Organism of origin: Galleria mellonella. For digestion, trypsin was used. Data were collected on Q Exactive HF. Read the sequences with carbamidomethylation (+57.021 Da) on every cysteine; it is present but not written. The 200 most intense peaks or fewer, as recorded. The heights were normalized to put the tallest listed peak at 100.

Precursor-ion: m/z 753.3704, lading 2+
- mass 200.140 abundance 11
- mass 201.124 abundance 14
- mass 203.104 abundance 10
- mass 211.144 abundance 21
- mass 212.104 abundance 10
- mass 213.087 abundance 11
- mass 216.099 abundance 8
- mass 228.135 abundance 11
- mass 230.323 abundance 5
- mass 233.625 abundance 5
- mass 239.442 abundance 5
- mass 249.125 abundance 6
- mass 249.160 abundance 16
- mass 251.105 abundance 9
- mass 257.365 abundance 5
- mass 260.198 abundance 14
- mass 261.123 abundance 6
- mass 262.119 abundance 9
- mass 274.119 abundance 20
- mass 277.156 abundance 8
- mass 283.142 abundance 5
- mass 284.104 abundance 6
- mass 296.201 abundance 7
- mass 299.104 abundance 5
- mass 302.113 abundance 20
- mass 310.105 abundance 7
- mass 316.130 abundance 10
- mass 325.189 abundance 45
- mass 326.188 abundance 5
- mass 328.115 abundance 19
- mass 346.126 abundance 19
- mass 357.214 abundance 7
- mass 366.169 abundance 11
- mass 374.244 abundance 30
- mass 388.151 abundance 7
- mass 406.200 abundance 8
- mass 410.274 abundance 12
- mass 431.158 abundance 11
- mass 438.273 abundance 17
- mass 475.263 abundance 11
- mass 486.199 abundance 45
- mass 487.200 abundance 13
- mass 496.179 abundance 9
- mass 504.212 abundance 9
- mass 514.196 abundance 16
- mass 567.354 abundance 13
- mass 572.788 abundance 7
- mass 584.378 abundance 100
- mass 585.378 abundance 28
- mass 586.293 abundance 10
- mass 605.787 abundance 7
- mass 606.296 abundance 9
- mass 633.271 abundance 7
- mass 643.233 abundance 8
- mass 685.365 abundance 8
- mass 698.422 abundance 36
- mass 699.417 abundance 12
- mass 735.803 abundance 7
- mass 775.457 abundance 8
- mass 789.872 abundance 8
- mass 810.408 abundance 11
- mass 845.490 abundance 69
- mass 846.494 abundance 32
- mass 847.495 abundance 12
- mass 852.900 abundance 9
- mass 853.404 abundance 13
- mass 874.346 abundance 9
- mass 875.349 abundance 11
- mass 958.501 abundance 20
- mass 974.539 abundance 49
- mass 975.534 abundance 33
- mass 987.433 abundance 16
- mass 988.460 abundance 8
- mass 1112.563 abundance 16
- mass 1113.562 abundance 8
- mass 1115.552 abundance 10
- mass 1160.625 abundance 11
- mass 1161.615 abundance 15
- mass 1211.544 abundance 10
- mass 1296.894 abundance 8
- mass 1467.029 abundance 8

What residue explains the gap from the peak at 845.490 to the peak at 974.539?
The observed gap, 129.049, agrees with the residue mass of glutamate (E), 129.043.

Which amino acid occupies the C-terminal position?
Lysine, written K.

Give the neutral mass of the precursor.
Neutral mass: 1504.726 Da; formula: (m/z − 1.00728) × 2.

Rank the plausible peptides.
1) ETDWEFNPLNIK | 0.99

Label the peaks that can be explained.
260.198 y2 +IK; 374.244 y3 +N; 584.378 y5 +PL; 698.422 y6 +N; 845.490 y7 +F; 974.539 y8 +E; 1160.625 y9 +W; 346.126 b3 +ETD; 357.214 y3-NH3; 567.354 y5-NH3; 213.087 b2-H2O; 328.115 b3-H2O; 514.196 b4-H2O; 643.233 b5-H2O; 203.104 a2; 325.189 NPL internal; 431.158 DWE internal; 438.273 PLNI internal; 585.378 y5 M+1; 846.494 y7 M+1; 847.495 y7 M+2; 975.534 y8 M+1